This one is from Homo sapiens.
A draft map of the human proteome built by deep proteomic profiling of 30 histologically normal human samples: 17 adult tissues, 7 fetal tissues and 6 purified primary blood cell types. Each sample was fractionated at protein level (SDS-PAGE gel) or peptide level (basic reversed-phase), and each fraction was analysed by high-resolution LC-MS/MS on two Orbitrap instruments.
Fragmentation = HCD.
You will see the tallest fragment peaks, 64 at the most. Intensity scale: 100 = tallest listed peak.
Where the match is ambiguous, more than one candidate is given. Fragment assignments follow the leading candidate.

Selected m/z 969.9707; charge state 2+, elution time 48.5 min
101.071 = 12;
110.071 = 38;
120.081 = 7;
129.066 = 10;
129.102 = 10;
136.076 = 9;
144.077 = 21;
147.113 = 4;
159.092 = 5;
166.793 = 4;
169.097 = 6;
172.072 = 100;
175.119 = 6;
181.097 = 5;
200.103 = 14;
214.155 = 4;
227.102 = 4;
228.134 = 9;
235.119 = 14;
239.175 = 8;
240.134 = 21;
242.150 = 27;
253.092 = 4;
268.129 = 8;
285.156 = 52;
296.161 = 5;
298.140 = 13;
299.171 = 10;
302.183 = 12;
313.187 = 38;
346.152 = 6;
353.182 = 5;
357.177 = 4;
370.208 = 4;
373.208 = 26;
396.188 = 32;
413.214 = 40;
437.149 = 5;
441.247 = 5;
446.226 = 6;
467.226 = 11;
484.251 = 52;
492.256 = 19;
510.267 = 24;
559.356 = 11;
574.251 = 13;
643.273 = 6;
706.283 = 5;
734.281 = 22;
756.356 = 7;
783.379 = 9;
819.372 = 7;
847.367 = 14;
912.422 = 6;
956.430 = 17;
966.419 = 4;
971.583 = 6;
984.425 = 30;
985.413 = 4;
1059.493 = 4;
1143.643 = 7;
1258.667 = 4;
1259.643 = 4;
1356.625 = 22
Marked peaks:
| m/z | ion |
|---|---|
| 147.113 | y1 |
| 373.208 | y3 |
| 510.267 | y4 |
| 783.379 | y6 |
| 912.422 | y7 |
| 1059.493 | y8 |
| 1356.625 | y11 |
| 172.072 | b1 |
| 285.156 | b2 |
| 413.214 | b3 |
| 484.251 | b4 |
| 129.102 | y1-H2O |
| 492.256 | y4-H2O |
| 268.129 | b2-NH3 |
| 396.188 | b3-NH3 |
| 467.226 | b4-NH3 |
| 144.077 | a1 |
| 169.097 | internal PA |
| 200.103 | internal QA |
| 214.155 | internal LQ-CO |
| 227.102 | internal PE |
| 235.119 | internal HP |
| 242.150 | internal LQ |
| 298.140 | internal PAE |
| 299.171 | internal QAV |
| 313.187 | internal LQA |
| 437.149 | internal FEC[+57.0215] |
| 574.251 | internal PAEFE |
| 734.281 | internal PAEFEC[+57.0215] |
| 101.071 | Q immonium |
| 110.071 | H immonium |
| 120.081 | F immonium |
Peptide candidates:
  [+43.0058]-QLQAVPAEFEC[+57.0215]IHPEK (99%)
Theoretical neutral mass: 1937.9305 Da
Precursor error: -1.9 ppm
Matched intensity: 72%
Species: Homo sapiens
Observed mass: 1937.927 Da
Residues the ladder does not order: P6-E8, C11-I12, P14-E15